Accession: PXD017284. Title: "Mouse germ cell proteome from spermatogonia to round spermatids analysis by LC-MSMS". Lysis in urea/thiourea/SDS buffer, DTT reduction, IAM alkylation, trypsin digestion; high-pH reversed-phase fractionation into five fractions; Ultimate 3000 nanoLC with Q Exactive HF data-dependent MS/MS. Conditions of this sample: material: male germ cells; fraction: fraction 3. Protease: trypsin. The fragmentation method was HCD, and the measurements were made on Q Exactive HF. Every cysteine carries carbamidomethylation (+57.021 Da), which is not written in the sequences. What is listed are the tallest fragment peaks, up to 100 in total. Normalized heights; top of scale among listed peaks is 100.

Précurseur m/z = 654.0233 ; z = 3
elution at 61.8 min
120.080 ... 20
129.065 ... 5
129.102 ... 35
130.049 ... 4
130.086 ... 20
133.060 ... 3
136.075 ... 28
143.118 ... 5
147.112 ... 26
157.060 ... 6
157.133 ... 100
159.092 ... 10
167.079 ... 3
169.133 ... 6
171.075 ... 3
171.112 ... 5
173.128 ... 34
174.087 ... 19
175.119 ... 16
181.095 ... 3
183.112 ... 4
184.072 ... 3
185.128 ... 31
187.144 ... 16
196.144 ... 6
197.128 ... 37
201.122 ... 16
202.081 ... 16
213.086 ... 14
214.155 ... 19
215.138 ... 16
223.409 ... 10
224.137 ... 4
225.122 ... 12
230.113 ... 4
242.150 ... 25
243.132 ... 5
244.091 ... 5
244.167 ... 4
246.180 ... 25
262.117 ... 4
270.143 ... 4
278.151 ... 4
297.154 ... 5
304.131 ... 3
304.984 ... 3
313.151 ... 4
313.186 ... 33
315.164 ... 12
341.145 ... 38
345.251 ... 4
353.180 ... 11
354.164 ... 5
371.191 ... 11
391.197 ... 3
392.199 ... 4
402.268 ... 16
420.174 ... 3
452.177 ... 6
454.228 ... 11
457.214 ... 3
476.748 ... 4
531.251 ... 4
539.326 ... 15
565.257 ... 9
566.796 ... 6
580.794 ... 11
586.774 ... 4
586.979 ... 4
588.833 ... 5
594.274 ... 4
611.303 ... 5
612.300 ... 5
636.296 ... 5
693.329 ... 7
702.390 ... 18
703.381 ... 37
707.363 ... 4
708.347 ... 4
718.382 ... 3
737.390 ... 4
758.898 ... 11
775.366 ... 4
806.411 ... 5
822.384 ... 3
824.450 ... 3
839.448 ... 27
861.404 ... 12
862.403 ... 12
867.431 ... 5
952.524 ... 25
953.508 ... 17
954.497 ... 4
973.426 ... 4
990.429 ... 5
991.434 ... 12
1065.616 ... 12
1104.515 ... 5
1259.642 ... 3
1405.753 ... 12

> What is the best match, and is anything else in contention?
AIQLEPDQIIHYHGVVK (confidence 0.99)

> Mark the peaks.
{"147.11": "y1", "246.18": "y2", "345.25": "y3", "173.13": "y3++", "402.27": "y4", "539.33": "y5", "702.39": "y6", "839.45": "y7", "952.52": "y8", "1065.62": "y9", "1405.75": "y12", "703.38": "y12++", "824.45": "y14++", "185.13": "b2", "313.19": "b3", "129.10": "y1-H2O", "130.09": "y1-NH3", "588.83": "y10-NH3++", "758.90": "y13-H2O++", "157.13": "a2", "213.09": "int PD", "214.16": "int IQ-CO", "215.14": "int LE-CO", "225.12": "int LE-H2O", "242.15": "int IQ", "243.13": "int LE", "244.09": "int DQ", "341.15": "int PDQ", "353.18": "int QLE-H2O", "371.19": "int QLE", "454.23": "int PDQI", "457.21": "int YHGV", "136.08": "immonium Y"}

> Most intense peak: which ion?
m/z 157.133 = a2; the first 2 residues (AI), charge 1+, minus CO.